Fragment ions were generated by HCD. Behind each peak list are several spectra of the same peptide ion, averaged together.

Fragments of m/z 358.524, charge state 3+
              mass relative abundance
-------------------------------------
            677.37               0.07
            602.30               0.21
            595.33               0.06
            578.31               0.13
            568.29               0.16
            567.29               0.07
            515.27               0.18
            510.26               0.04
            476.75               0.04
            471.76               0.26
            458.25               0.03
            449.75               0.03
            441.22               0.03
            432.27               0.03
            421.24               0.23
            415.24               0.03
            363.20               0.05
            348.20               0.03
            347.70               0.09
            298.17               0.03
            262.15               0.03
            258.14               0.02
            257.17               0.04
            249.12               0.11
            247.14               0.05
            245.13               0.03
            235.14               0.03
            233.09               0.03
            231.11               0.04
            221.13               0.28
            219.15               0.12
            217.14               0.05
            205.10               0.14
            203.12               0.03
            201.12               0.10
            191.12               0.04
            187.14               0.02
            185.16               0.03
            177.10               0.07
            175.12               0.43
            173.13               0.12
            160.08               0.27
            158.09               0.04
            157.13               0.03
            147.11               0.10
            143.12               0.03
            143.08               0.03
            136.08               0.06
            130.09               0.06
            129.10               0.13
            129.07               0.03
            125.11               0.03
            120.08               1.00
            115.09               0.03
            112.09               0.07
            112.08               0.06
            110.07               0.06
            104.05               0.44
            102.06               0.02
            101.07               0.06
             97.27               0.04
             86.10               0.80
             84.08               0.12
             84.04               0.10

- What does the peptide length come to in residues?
  Residue count: 8.

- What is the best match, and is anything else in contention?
  1. MTFVYTRR [0.99]

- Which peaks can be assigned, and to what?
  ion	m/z
imm. M	104.05
imm. R-NH3	112.09
imm. F	120.08
imm. Y	136.08
y1-NH3	158.09
y1	175.12
a2	205.10
internal FV-CO	219.15
internal TF-CO	221.13
internal TF-H2O	231.11
b2	233.09
internal FV	247.14
internal TF	249.12
y4(2+)	298.17
y5(2+)	347.70
y5(2+)+i	348.20
y3-NH3	415.24
y6(2+)	421.24
y3	432.27
b7-H2O(2+)	441.22
y7(2+)	471.76
y4-NH3	578.31
y4	595.33
y5-NH3	677.37